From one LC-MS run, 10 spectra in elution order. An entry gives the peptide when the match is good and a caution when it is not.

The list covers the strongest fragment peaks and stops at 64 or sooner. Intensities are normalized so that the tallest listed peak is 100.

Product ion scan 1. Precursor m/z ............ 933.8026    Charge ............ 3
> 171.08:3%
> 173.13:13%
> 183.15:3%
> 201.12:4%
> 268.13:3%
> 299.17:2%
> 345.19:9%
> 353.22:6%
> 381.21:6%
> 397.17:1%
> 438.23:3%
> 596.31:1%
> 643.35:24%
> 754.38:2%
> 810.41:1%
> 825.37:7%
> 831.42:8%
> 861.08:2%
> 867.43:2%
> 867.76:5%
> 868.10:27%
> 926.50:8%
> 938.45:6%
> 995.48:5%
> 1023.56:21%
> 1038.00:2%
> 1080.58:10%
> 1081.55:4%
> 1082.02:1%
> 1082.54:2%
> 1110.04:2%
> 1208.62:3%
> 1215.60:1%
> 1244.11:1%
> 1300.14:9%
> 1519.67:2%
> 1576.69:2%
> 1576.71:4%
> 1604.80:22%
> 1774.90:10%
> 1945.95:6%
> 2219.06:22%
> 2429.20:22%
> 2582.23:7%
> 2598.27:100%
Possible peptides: {"SLP(+15.99)GPIGSQGDIGPP(+15.99)GEQGPP(+15.99)GLP(+15.99)GKP(+15.99)GR": "70%", "another sequence or form": "30%"}
Identified fragments:
> 171.08:3% = int P(+15.99)G
> 173.13:13% = a2
> 183.15:3% = ?
> 201.12:4% = b2
> 268.13:3% = int P(+15.99)GP
> 299.17:2% = int P(+15.99)GK
> 345.19:9% = y3
> 353.22:6% = ?
> 381.21:6% = int LP(+15.99)GP
> 397.17:1% = int PP(+15.99)GE
> 438.23:3% = int P(+15.99)GPIG
> 596.31:1% = y12-NH3++
> 643.35:24% = y6
> 754.38:2% = y15++
> 810.41:1% = ?
> 825.37:7% = ?
> 831.42:8% = y17++
> 861.08:2% = ?
> 867.43:2% = ?
> 867.76:5% = ?
> 868.10:27% = ?
> 926.50:8% = y9
> 938.45:6% = ?
> 995.48:5% = ?
> 1023.56:21% = y10
> 1038.00:2% = y21++
> 1080.58:10% = y11
> 1081.55:4% = ?
> 1082.02:1% = ?
> 1082.54:2% = ?
> 1110.04:2% = y23++
> 1208.62:3% = y12
> 1215.60:1% = ?
> 1244.11:1% = ?
> 1300.14:9% = y27++
> 1519.67:2% = ?
> 1576.69:2% = ?
> 1576.71:4% = ?
> 1604.80:22% = y16
> 1774.90:10% = y18
> 1945.95:6% = ?
> 2219.06:22% = y23
> 2429.20:22% = y25
> 2582.23:7% = y27-NH3
> 2598.27:100% = ?

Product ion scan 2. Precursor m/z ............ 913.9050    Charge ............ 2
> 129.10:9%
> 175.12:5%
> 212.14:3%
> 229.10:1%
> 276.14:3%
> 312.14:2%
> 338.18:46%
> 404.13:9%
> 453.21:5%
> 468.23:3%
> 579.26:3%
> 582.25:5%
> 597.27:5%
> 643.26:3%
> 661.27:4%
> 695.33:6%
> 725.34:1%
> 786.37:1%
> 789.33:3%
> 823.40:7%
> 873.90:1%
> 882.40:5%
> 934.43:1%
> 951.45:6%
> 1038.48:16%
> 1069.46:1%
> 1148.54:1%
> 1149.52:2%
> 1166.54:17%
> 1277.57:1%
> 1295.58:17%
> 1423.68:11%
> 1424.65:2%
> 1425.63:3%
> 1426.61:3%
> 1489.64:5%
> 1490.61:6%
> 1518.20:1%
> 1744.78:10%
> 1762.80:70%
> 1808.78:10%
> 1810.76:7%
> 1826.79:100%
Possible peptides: {"C(+39.99)IM(+15.99)KEQSQQLEDYR": "75%", "another sequence or form": "25%"}
Identified fragments:
> 129.10:9% = ?
> 175.12:5% = y1
> 212.14:3% = ?
> 229.10:1% = a2
> 276.14:3% = int M(+15.99)K
> 312.14:2% = ?
> 338.18:46% = y2
> 404.13:9% = b3
> 453.21:5% = y3
> 468.23:3% = b4-CH4SO
> 579.26:3% = ?
> 582.25:5% = y4
> 597.27:5% = b5-CH4SO
> 643.26:3% = b5-H2O
> 661.27:4% = b5
> 695.33:6% = y5
> 725.34:1% = ?
> 786.37:1% = ?
> 789.33:3% = b6
> 823.40:7% = y6
> 873.90:1% = ?
> 882.40:5% = ?
> 934.43:1% = y7-NH3
> 951.45:6% = y7
> 1038.48:16% = y8
> 1069.46:1% = ?
> 1148.54:1% = y9-H2O
> 1149.52:2% = y9-NH3
> 1166.54:17% = y9
> 1277.57:1% = y10-H2O
> 1295.58:17% = y10
> 1423.68:11% = y11
> 1424.65:2% = ?
> 1425.63:3% = b12-CH4SO
> 1426.61:3% = ?
> 1489.64:5% = b12
> 1490.61:6% = ?
> 1518.20:1% = ?
> 1744.78:10% = ?
> 1762.80:70% = ?
> 1808.78:10% = ?
> 1810.76:7% = ?
> 1826.79:100% = precursor

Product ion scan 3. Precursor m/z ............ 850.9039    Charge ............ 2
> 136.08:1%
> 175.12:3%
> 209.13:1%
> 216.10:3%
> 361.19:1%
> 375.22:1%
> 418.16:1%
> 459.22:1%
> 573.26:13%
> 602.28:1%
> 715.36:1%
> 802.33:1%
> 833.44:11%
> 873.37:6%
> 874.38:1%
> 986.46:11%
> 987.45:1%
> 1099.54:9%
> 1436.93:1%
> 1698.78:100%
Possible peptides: {"AN(+0.98)SSQIILANDPDADR": "80%", "ANSSQ(+0.98)IILANDPDADR": "5%", "another sequence or form": "15%"}
Same sequence; the site is what is uncertain.
Identified fragments (first sequence):
> 136.08:1% = ?
> 175.12:3% = y1
> 209.13:1% = ?
> 216.10:3% = ?
> 361.19:1% = y3
> 375.22:1% = ?
> 418.16:1% = int N(+0.98)SSQ
> 459.22:1% = ?
> 573.26:13% = y5
> 602.28:1% = b6
> 715.36:1% = b7
> 802.33:1% = y7
> 833.44:11% = ?
> 873.37:6% = y8
> 874.38:1% = ?
> 986.46:11% = y9
> 987.45:1% = ?
> 1099.54:9% = y10
> 1436.93:1% = ?
> 1698.78:100% = ?

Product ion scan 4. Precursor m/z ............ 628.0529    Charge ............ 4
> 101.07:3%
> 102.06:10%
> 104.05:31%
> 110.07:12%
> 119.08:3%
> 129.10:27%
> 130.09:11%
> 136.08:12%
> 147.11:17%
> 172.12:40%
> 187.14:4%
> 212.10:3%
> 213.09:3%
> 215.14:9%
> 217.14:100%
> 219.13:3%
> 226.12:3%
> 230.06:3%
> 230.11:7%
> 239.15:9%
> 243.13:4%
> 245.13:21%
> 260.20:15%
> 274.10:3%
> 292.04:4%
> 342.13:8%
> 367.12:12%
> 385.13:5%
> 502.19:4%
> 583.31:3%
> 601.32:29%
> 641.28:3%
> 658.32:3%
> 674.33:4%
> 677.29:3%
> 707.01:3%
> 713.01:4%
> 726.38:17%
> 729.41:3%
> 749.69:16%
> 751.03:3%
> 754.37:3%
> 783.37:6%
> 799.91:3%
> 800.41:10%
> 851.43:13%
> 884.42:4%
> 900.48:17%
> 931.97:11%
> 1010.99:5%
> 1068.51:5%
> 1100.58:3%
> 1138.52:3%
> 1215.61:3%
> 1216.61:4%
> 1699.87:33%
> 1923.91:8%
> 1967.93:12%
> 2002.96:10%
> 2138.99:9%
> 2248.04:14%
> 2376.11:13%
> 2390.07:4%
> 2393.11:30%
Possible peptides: {"MLEN(+0.98)GTYTFHVDTVGNKPDELK": "90%"}
Modifications: deamidation on N4
Order taken from the database: M1-L2, G5-T6, H10-V11, T13-V14, G15-N16, P18-E20
Identified fragments:
> 101.07:3% = ?
> 102.06:10% = imm. E
> 104.05:31% = imm. M
> 110.07:12% = imm. H
> 119.08:3% = ?
> 129.10:27% = y1-H2O
> 130.09:11% = y1-NH3
> 136.08:12% = imm. Y
> 147.11:17% = y1
> 172.12:40% = ?
> 187.14:4% = ?
> 212.10:3% = ?
> 213.09:3% = int PD
> 215.14:9% = int LE-CO
> 217.14:100% = a2
> 219.13:3% = ?
> 226.12:3% = ?
> 230.06:3% = ?
> 230.11:7% = ?
> 239.15:9% = ?
> 243.13:4% = int LE
> 245.13:21% = b2
> 260.20:15% = y2
> 274.10:3% = int N(+0.98)GT
> 292.04:4% = ?
> 342.13:8% = int PDE
> 367.12:12% = ?
> 385.13:5% = ?
> 502.19:4% = ?
> 583.31:3% = y5-H2O
> 601.32:29% = y5
> 641.28:3% = ?
> 658.32:3% = ?
> 674.33:4% = y18+++
> 677.29:3% = ?
> 707.01:3% = ?
> 713.01:4% = ?
> 726.38:17% = y13++
> 729.41:3% = y6
> 749.69:16% = ?
> 751.03:3% = ?
> 754.37:3% = ?
> 783.37:6% = ?
> 799.91:3% = y14++
> 800.41:10% = ?
> 851.43:13% = ?
> 884.42:4% = ?
> 900.48:17% = y8
> 931.97:11% = y16++
> 1010.99:5% = y18++
> 1068.51:5% = y19++
> 1100.58:3% = y10
> 1138.52:3% = ?
> 1215.61:3% = y11
> 1216.61:4% = y11 iso1
> 1699.87:33% = y15
> 1923.91:8% = ?
> 1967.93:12% = ?
> 2002.96:10% = y18-H2O
> 2138.99:9% = ?
> 2248.04:14% = y20-NH3
> 2376.11:13% = ?
> 2390.07:4% = ?
> 2393.11:30% = ?

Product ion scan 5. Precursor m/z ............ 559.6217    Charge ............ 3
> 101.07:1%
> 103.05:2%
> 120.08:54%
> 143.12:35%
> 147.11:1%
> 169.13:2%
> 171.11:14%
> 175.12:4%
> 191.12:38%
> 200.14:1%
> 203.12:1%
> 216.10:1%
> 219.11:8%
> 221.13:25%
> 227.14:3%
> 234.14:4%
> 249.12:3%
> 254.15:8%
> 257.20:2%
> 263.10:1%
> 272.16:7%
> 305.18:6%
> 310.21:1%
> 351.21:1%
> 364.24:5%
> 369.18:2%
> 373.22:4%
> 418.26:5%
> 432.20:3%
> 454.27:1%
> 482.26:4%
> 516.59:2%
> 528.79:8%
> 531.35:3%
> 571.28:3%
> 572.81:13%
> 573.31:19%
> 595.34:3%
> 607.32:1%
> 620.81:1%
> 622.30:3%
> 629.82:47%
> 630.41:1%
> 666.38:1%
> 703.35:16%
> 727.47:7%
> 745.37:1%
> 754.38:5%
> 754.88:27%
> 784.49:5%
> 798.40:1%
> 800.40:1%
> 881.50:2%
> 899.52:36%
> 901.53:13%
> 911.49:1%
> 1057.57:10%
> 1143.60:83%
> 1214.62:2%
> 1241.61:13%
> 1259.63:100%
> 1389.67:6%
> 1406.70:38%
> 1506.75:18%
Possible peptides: {"GITFN(+0.98)SGALNLRPC(+57.02)R": "95%"}
Modifications: deamidation on N5 and carbamidomethylation on C14
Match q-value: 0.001
Order taken from the database: G1-I2, G7-R12, P13-C14
Identified fragments:
> 101.07:1% = ?
> 103.05:2% = ?
> 120.08:54% = imm. F
> 143.12:35% = a2
> 147.11:1% = ?
> 169.13:2% = ?
> 171.11:14% = b2
> 175.12:4% = y1
> 191.12:38% = ?
> 200.14:1% = ?
> 203.12:1% = ?
> 216.10:1% = int SGA
> 219.11:8% = ?
> 221.13:25% = int TF-CO
> 227.14:3% = ?
> 234.14:4% = ?
> 249.12:3% = int TF
> 254.15:8% = b3-H2O
> 257.20:2% = ?
> 263.10:1% = int FN(+0.98)
> 272.16:7% = b3
> 305.18:6% = ?
> 310.21:1% = ?
> 351.21:1% = ?
> 364.24:5% = ?
> 369.18:2% = ?
> 373.22:4% = ?
> 418.26:5% = ?
> 432.20:3% = y3
> 454.27:1% = ?
> 482.26:4% = ?
> 516.59:2% = ?
> 528.79:8% = y9++
> 531.35:3% = ?
> 571.28:3% = y4-NH3
> 572.81:13% = ?
> 573.31:19% = ?
> 595.34:3% = ?
> 607.32:1% = ?
> 620.81:1% = y11-H2O++
> 622.30:3% = ?
> 629.82:47% = y11++
> 630.41:1% = ?
> 666.38:1% = ?
> 703.35:16% = y12++
> 727.47:7% = ?
> 745.37:1% = ?
> 754.38:5% = ?
> 754.88:27% = ?
> 784.49:5% = ?
> 798.40:1% = y6-NH3
> 800.40:1% = ?
> 881.50:2% = ?
> 899.52:36% = ?
> 901.53:13% = ?
> 911.49:1% = y7-NH3
> 1057.57:10% = ?
> 1143.60:83% = y10
> 1214.62:2% = ?
> 1241.61:13% = y11-NH3
> 1259.63:100% = ?
> 1389.67:6% = ?
> 1406.70:38% = ?
> 1506.75:18% = y13

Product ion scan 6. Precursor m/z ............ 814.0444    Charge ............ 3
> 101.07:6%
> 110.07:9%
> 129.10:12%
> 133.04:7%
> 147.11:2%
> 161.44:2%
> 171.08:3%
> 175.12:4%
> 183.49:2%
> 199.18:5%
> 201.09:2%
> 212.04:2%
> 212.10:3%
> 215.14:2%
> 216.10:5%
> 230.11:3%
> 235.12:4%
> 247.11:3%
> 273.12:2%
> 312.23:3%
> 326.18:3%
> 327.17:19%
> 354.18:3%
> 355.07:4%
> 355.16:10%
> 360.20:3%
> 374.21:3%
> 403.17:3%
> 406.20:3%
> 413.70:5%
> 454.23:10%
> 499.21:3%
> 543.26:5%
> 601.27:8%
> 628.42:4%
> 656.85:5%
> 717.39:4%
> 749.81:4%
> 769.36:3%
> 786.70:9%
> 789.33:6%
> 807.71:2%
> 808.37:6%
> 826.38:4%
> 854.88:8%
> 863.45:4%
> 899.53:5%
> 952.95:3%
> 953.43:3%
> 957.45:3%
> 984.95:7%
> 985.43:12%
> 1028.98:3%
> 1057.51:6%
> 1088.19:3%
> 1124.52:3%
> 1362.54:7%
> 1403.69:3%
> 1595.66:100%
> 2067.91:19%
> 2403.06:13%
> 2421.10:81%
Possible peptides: {"QSGVVM(+15.99)LLPHSMEGMGPEHSSGR at M+1": "99%"}
Modifications: oxidation on M6
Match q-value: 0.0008
Order taken from the database: Q1-S2, M6-L7, H10-M15, P17-E18, S20-G22
Identified fragments:
> 101.07:6% = a1
> 110.07:9% = imm. H
> 129.10:12% = ?
> 133.04:7% = ?
> 147.11:2% = ?
> 161.44:2% = ?
> 171.08:3% = ?
> 175.12:4% = y1
> 183.49:2% = ?
> 199.18:5% = ?
> 201.09:2% = ?
> 212.04:2% = ?
> 212.10:3% = ?
> 215.14:2% = ?
> 216.10:5% = b2
> 230.11:3% = ?
> 235.12:4% = int PH
> 247.11:3% = int VM(+15.99)
> 273.12:2% = b3
> 312.23:3% = ?
> 326.18:3% = ?
> 327.17:19% = ?
> 354.18:3% = b4-H2O
> 355.07:4% = ?
> 355.16:10% = b4-NH3
> 360.20:3% = int VM(+15.99)L
> 374.21:3% = int M(+15.99)LL
> 403.17:3% = ?
> 406.20:3% = y4
> 413.70:5% = y8++
> 454.23:10% = b5-NH3
> 499.21:3% = y10-NH3++
> 543.26:5% = y5
> 601.27:8% = b6-NH3
> 628.42:4% = ?
> 656.85:5% = ?
> 717.39:4% = ?
> 749.81:4% = y14++
> 769.36:3% = y7
> 786.70:9% = ?
> 789.33:6% = y15-H2O++
> 807.71:2% = precursor-H2O+++
> 808.37:6% = y8-H2O
> 826.38:4% = y8
> 854.88:8% = y16++
> 863.45:4% = ?
> 899.53:5% = ?
> 952.95:3% = ?
> 953.43:3% = ?
> 957.45:3% = ?
> 984.95:7% = y18++
> 985.43:12% = ?
> 1028.98:3% = ?
> 1057.51:6% = ?
> 1088.19:3% = ?
> 1124.52:3% = ?
> 1362.54:7% = ?
> 1403.69:3% = ?
> 1595.66:100% = y15
> 2067.91:19% = y19
> 2403.06:13% = ?
> 2421.10:81% = ?

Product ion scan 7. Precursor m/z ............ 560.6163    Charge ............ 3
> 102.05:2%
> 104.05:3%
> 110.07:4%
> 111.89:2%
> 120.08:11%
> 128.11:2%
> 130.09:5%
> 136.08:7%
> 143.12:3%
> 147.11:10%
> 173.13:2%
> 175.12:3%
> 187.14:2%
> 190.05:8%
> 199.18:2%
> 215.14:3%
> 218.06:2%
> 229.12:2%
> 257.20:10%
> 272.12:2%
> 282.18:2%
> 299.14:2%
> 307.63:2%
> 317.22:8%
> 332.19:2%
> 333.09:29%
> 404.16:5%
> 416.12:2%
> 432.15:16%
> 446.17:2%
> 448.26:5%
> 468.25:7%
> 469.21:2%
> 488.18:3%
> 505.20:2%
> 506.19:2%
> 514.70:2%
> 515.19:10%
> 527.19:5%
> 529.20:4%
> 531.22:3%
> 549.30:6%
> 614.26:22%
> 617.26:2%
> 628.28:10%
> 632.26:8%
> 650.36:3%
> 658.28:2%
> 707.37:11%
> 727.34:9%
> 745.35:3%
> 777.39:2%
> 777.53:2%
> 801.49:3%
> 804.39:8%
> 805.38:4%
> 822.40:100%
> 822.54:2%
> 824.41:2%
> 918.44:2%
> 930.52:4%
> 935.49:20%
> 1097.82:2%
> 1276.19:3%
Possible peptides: {"C(+57.02)GDVVTLLN(+0.98)GTTMGIK": "90%"}
Modifications: carbamidomethylation on C1 and deamidation on N9
Order taken from the database: C1-G2, G14-I15
Identified fragments:
> 102.05:2% = ?
> 104.05:3% = imm. M
> 110.07:4% = ?
> 111.89:2% = ?
> 120.08:11% = ?
> 128.11:2% = ?
> 130.09:5% = y1-NH3
> 136.08:7% = ?
> 143.12:3% = ?
> 147.11:10% = y1
> 173.13:2% = ?
> 175.12:3% = ?
> 187.14:2% = int TL-CO
> 190.05:8% = ?
> 199.18:2% = ?
> 215.14:3% = int TL
> 218.06:2% = b2
> 229.12:2% = int LN(+0.98)
> 257.20:10% = ?
> 272.12:2% = int GDV
> 282.18:2% = ?
> 299.14:2% = ?
> 307.63:2% = ?
> 317.22:8% = y3
> 332.19:2% = ?
> 333.09:29% = b3
> 404.16:5% = a4
> 416.12:2% = ?
> 432.15:16% = b4
> 446.17:2% = ?
> 448.26:5% = y4
> 468.25:7% = y9++
> 469.21:2% = ?
> 488.18:3% = ?
> 505.20:2% = ?
> 506.19:2% = ?
> 514.70:2% = ?
> 515.19:10% = ?
> 527.19:5% = ?
> 529.20:4% = ?
> 531.22:3% = b5
> 549.30:6% = y5
> 614.26:22% = b6-H2O
> 617.26:2% = ?
> 628.28:10% = ?
> 632.26:8% = b6
> 650.36:3% = y6
> 658.28:2% = ?
> 707.37:11% = y7
> 727.34:9% = b7-H2O
> 745.35:3% = b7
> 777.39:2% = ?
> 777.53:2% = ?
> 801.49:3% = ?
> 804.39:8% = y8-H2O
> 805.38:4% = y8-NH3
> 822.40:100% = y8
> 822.54:2% = ?
> 824.41:2% = ?
> 918.44:2% = ?
> 930.52:4% = ?
> 935.49:20% = y9
> 1097.82:2% = ?
> 1276.19:3% = ?

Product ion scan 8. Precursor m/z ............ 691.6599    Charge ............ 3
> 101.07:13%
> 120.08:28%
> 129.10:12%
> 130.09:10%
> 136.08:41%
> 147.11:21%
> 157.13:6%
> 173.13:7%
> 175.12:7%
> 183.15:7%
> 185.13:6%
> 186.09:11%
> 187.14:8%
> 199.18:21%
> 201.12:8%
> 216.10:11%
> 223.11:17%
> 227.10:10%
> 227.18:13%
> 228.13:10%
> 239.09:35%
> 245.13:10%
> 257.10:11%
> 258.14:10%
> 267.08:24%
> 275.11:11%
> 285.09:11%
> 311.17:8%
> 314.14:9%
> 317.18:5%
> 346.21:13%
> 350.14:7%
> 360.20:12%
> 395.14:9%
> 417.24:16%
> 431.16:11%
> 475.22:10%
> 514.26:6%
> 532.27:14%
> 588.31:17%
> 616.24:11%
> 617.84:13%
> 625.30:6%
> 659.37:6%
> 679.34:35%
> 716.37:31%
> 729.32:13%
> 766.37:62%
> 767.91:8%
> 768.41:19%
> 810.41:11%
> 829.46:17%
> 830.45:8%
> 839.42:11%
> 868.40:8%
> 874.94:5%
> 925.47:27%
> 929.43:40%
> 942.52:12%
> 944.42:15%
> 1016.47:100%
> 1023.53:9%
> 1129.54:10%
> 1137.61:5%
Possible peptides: {"(+26.02)-EM(+15.99)QGQLNTLSYSFDAAQK": "85%", "another sequence or form": "15%"}
Modifications: an acetaldehyde adduct on the N-terminus and oxidation on M2
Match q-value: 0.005
Order taken from the database: E1-Q3, G4-Q5, N7-T8, A16-Q17
Identified fragments:
> 101.07:13% = imm. Q
> 120.08:28% = imm. F
> 129.10:12% = y1-H2O
> 130.09:10% = y1-NH3
> 136.08:41% = imm. Y
> 147.11:21% = y1
> 157.13:6% = ?
> 173.13:7% = int LS-CO
> 175.12:7% = ?
> 183.15:7% = ?
> 185.13:6% = ?
> 186.09:11% = int QG
> 187.14:8% = ?
> 199.18:21% = ?
> 201.12:8% = int LS
> 216.10:11% = int NT
> 223.11:17% = ?
> 227.10:10% = ?
> 227.18:13% = ?
> 228.13:10% = int LN
> 239.09:35% = ?
> 245.13:10% = ?
> 257.10:11% = ?
> 258.14:10% = y2-NH3
> 267.08:24% = ?
> 275.11:11% = a2
> 285.09:11% = b2-H2O
> 311.17:8% = ?
> 314.14:9% = int QGQ
> 317.18:5% = ?
> 346.21:13% = y3
> 350.14:7% = int SFD
> 360.20:12% = ?
> 395.14:9% = ?
> 417.24:16% = y4
> 431.16:11% = b3
> 475.22:10% = ?
> 514.26:6% = y5-H2O
> 532.27:14% = y5
> 588.31:17% = ?
> 616.24:11% = b5
> 617.84:13% = ?
> 625.30:6% = ?
> 659.37:6% = ?
> 679.34:35% = y6
> 716.37:31% = ?
> 729.32:13% = b6
> 766.37:62% = y7
> 767.91:8% = ?
> 768.41:19% = ?
> 810.41:11% = ?
> 829.46:17% = ?
> 830.45:8% = ?
> 839.42:11% = ?
> 868.40:8% = ?
> 874.94:5% = ?
> 925.47:27% = ?
> 929.43:40% = y8
> 942.52:12% = ?
> 944.42:15% = b8
> 1016.47:100% = y9
> 1023.53:9% = ?
> 1129.54:10% = y10
> 1137.61:5% = ?

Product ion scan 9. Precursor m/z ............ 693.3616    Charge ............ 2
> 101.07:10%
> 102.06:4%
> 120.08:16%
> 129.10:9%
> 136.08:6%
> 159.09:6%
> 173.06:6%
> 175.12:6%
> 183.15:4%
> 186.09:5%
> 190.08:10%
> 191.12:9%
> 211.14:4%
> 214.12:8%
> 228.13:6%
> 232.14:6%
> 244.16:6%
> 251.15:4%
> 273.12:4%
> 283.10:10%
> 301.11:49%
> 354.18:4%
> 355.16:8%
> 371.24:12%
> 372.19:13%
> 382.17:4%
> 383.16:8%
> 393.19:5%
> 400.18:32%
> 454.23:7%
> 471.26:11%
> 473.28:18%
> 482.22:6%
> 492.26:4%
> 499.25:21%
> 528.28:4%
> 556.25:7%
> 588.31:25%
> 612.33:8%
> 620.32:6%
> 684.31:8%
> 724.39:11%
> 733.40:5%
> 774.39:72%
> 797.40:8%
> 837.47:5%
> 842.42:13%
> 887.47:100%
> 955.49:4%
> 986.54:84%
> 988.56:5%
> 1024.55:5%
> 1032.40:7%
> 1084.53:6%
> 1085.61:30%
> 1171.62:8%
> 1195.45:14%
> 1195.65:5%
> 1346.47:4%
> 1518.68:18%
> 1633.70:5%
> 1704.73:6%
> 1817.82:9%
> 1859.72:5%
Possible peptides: {"N(+0.98)GQVVLWDLQGR": "95%"}
Modifications: deamidation on N1
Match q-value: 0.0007
Order taken from the database: N1-G2, L9-Q10
Identified fragments:
> 101.07:10% = imm. Q
> 102.06:4% = ?
> 120.08:16% = ?
> 129.10:9% = ?
> 136.08:6% = ?
> 159.09:6% = imm. W
> 173.06:6% = b2
> 175.12:6% = y1
> 183.15:4% = ?
> 186.09:5% = int GQ
> 190.08:10% = ?
> 191.12:9% = ?
> 211.14:4% = ?
> 214.12:8% = ?
> 228.13:6% = int QV
> 232.14:6% = y2
> 244.16:6% = ?
> 251.15:4% = ?
> 273.12:4% = a3
> 283.10:10% = b3-H2O
> 301.11:49% = b3
> 354.18:4% = ?
> 355.16:8% = ?
> 371.24:12% = ?
> 372.19:13% = a4
> 382.17:4% = b4-H2O
> 383.16:8% = b4-NH3
> 393.19:5% = ?
> 400.18:32% = b4
> 454.23:7% = ?
> 471.26:11% = a5
> 473.28:18% = y4
> 482.22:6% = b5-NH3
> 492.26:4% = ?
> 499.25:21% = b5
> 528.28:4% = int LWDL
> 556.25:7% = ?
> 588.31:25% = y5
> 612.33:8% = b6
> 620.32:6% = ?
> 684.31:8% = ?
> 724.39:11% = ?
> 733.40:5% = ?
> 774.39:72% = y6
> 797.40:8% = ?
> 837.47:5% = ?
> 842.42:13% = ?
> 887.47:100% = y7
> 955.49:4% = ?
> 986.54:84% = y8
> 988.56:5% = ?
> 1024.55:5% = ?
> 1032.40:7% = ?
> 1084.53:6% = ?
> 1085.61:30% = y9
> 1171.62:8% = ?
> 1195.45:14% = ?
> 1195.65:5% = y10-H2O
> 1346.47:4% = ?
> 1518.68:18% = ?
> 1633.70:5% = ?
> 1704.73:6% = ?
> 1817.82:9% = ?
> 1859.72:5% = ?

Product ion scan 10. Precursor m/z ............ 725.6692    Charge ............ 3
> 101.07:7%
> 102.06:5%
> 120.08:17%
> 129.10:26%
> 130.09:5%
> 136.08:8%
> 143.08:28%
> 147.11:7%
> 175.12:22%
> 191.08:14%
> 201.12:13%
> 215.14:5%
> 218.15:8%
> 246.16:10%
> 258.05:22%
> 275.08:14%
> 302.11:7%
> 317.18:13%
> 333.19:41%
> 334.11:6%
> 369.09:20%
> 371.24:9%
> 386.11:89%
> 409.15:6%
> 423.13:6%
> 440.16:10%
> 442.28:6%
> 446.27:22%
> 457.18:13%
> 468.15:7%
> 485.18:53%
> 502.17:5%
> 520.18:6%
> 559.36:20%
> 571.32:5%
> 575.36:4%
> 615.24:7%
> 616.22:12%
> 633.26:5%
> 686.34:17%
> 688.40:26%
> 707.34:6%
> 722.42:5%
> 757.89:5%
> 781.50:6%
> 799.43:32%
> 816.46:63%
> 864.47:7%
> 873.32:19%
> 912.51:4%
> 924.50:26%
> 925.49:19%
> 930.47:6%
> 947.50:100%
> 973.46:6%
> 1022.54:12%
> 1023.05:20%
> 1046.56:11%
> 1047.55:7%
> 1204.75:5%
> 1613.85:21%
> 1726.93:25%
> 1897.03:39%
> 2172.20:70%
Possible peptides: {"SMDWIEDM(+15.99)NLN(+0.98)SFLMIAK": "80%", "SMDWIEDM(+15.99)NLNSFLMIAK at M+1": "5%", "another sequence or form": "15%"}
A deamidated peptide is hard to tell from a heavier isotope of the unmodified one.
Identified fragments (first sequence):
> 101.07:7% = ?
> 102.06:5% = imm. E
> 120.08:17% = imm. F
> 129.10:26% = y1-H2O
> 130.09:5% = y1-NH3
> 136.08:8% = ?
> 143.08:28% = ?
> 147.11:7% = y1
> 175.12:22% = ?
> 191.08:14% = a2
> 201.12:13% = y2-NH3
> 215.14:5% = ?
> 218.15:8% = y2
> 246.16:10% = ?
> 258.05:22% = ?
> 275.08:14% = ?
> 302.11:7% = ?
> 317.18:13% = ?
> 333.19:41% = ?
> 334.11:6% = b3
> 369.09:20% = ?
> 371.24:9% = ?
> 386.11:89% = ?
> 409.15:6% = ?
> 423.13:6% = ?
> 440.16:10% = ?
> 442.28:6% = ?
> 446.27:22% = ?
> 457.18:13% = ?
> 468.15:7% = ?
> 485.18:53% = ?
> 502.17:5% = b4-H2O
> 520.18:6% = b4
> 559.36:20% = ?
> 571.32:5% = ?
> 575.36:4% = y5
> 615.24:7% = ?
> 616.22:12% = ?
> 633.26:5% = b5
> 686.34:17% = ?
> 688.40:26% = ?
> 707.34:6% = y12++
> 722.42:5% = y6
> 757.89:5% = ?
> 781.50:6% = ?
> 799.43:32% = ?
> 816.46:63% = ?
> 864.47:7% = ?
> 873.32:19% = ?
> 912.51:4% = ?
> 924.50:26% = y8
> 925.49:19% = ?
> 930.47:6% = ?
> 947.50:100% = ?
> 973.46:6% = ?
> 1022.54:12% = ?
> 1023.05:20% = ?
> 1046.56:11% = ?
> 1047.55:7% = ?
> 1204.75:5% = ?
> 1613.85:21% = ?
> 1726.93:25% = ?
> 1897.03:39% = ?
> 2172.20:70% = ?

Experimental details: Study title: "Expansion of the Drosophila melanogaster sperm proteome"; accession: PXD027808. The origin of the sample is Drosophila melanogaster. Sample conditions: strain: w1118; material: sperm from seminal vesicles; time: 7 days old; medium: cornmeal medium. The digestion used trypsin. Measurements were performed with Q Exactive as the instrument.